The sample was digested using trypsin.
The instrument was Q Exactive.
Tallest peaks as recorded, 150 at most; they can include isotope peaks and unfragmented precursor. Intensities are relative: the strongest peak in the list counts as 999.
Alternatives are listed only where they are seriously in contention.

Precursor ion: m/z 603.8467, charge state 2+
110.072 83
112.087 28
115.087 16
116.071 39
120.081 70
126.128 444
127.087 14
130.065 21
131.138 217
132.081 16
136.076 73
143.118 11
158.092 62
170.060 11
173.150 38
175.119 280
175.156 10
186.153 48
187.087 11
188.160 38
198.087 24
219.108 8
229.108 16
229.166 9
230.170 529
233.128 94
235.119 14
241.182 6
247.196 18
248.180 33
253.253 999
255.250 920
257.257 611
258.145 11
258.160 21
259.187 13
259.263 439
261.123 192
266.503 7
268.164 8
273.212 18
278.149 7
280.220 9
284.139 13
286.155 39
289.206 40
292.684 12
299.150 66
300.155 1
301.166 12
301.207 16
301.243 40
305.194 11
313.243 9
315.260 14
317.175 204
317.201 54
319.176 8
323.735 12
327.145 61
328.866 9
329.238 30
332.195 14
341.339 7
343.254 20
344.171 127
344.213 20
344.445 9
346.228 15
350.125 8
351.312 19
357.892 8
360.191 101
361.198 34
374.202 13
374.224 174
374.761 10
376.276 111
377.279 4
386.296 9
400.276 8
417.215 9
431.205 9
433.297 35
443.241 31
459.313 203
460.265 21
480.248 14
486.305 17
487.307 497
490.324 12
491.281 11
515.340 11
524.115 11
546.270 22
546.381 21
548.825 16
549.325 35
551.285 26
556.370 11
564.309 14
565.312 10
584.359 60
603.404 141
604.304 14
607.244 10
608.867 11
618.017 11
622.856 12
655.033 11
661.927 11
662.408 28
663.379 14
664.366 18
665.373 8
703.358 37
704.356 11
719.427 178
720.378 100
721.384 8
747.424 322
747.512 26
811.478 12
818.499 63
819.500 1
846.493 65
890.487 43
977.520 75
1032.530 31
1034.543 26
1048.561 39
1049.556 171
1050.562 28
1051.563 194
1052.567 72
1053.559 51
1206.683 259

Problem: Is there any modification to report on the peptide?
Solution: Yes, the following: a TMT 6/10/11-plex tag on the N-terminus.

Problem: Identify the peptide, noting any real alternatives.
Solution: (+229.16)-SGLPYVWR
How sure: 0.99

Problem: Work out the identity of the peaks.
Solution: 230.17 [whole tag], 487.31 [b3], 126.13 [reporter ion], 747.42 [b5], 175.12 [y1], 1206.68 [p], 131.14 [reporter ion], 459.31 [a3], 719.43 [a5], 374.22 [b2], 344.17 [y2-NH3], 360.19 [internal-PYV], 720.38 [y5], 136.08 [Y immonium], 846.49 [b6], 818.50 [a6], 158.09 [y1-NH3], 584.36 [b4], 317.20 [b1], 890.49 [y7], 289.21 [a1], 703.36 [y5-NH3], 361.20 [internal-PYV M+1], 443.24 [y3-NH3], 112.09 [R-NH3 immonium], 546.27 [internal-PYVW], 460.27 [y3], 346.23 [a2], 704.36 [y5-NH3 M+1], 268.16 [internal-GLP], 721.38 [y5 M+1], 819.50 [a6 M+1]

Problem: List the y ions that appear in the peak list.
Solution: y1, y3, y5 and y7.

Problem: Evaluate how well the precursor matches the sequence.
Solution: Against the calculated m/z of 603.8453, the error is +2.4 ppm.